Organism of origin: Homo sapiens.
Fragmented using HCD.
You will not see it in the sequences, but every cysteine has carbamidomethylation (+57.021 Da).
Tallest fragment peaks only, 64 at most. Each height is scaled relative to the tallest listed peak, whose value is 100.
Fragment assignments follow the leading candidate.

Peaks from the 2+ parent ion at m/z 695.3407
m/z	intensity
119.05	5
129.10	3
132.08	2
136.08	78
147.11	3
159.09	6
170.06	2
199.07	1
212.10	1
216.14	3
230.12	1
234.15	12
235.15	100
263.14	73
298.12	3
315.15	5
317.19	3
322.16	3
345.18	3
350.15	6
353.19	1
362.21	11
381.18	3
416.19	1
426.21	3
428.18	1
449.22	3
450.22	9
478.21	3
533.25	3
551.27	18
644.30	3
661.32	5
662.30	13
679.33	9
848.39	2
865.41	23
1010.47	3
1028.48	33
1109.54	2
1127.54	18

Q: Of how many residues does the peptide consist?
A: 11 amino acid residues.

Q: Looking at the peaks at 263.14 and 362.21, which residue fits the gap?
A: A residue mass of 99.07, that of valine (V), matches the observed gap of 99.07.

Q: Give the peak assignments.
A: 147.11 is y1 +K, 234.15 is y2 +S, 450.22 is y4 +SE, 551.27 is y5 +T, 679.33 is y6 +Q, 865.41 is y7 +W, 1028.48 is y8 +Y, 1127.54 is y9 +V, 263.14 is b2 +VY, 362.21 is b3 +V, 129.10 is y1-18, 216.14 is y2-18, 345.18 is y3-18, 533.25 is y5-18, 661.32 is y6-18, 662.30 is y6-17, 1109.54 is y9-18, 1010.47 is b8-17, 235.15 is a2, 212.10 is int(QT-18), 230.12 is int(QT), 315.15 is int(WQ), 322.16 is int(YW-28), 350.15 is int(YW), 416.19 is int(WQT), 426.21 is int(YVY), 449.22 is int(VYW), 478.21 is int(YWQ), 136.08 is immonium Y, 159.09 is immonium W

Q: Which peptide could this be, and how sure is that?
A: VYVYWQTSESK (prob. 0.99)

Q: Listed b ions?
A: b2 and b3.

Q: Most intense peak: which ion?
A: m/z 235.15 represents a2, namely the first 2 residues (VY), charge 1+, minus CO.